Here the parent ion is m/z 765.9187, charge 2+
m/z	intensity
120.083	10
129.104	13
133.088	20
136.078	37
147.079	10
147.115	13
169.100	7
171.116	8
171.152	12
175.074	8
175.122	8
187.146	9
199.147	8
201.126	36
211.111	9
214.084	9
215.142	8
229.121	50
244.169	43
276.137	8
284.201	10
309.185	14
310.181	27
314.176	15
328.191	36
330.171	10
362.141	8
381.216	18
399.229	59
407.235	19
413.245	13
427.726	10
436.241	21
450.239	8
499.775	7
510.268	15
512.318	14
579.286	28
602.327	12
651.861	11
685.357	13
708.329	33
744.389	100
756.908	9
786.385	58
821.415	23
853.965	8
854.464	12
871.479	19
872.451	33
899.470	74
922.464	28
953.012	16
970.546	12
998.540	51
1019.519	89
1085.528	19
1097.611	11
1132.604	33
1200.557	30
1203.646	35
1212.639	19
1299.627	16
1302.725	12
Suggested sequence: EVVAIFQPHTFSR (99%)
Modifications: none | Elemental formula: C71H107N19O19 | Theoretical neutral mass: 1529.7991 Da | Precursor mass error: +15.5 ppm | Matched intensity: 46% | Cleavages seen: 7 of 12 | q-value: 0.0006 | Protein's organism: Brochothrix thermosphacta | Neutral mass: 1529.823 Da | Order taken from the database: E1-V2, P8-S12
Peak assignments: Imm-F = 120.083, internal-VA = 171.116, internal-VV-CO = 171.152, y1 = 175.122, internal-VV = 199.147, a2 = 201.126, b2-H2O = 211.111, b2 = 229.121, internal-FQ = 276.137, internal-VAI = 284.201, b3-H2O = 310.181, b3 = 328.191, b4-H2O = 381.216, b4 = 399.229, y7-H2O++ = 427.726, b5 = 512.318, y10++ = 602.327, y11++ = 651.861, y6 = 744.389, prec-H2O++ = 756.908, y7 = 872.451, y8 = 1019.519, y9 = 1132.604, y10 = 1203.646, y11 = 1302.725
Another precursor seems to contribute: TIRDENGIVVDYTIEGDYPK/3 at m/z 766.39, with y1 = 147.115, b2 = 215.142, y2 = 244.169, y3 = 407.235, y5 = 579.286, y6 = 708.329, b7 = 786.385, y7 = 821.415, b8 = 899.470, y8 = 922.464, b9 = 998.540, y9 = 1085.528, b10 = 1097.611, y10 = 1200.557, b11 = 1212.639, y11 = 1299.627

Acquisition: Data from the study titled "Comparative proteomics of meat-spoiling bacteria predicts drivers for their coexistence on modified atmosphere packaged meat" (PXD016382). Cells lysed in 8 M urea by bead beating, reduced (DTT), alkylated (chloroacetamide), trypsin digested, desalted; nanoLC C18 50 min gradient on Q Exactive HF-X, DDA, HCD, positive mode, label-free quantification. Experimental condition: material: bacterial cells; medium: meat simulation medium; time: exponential growth phase. Proteins were digested with trypsin. Instrument used: Q Exactive HF-X. Fragmentation used: HCD.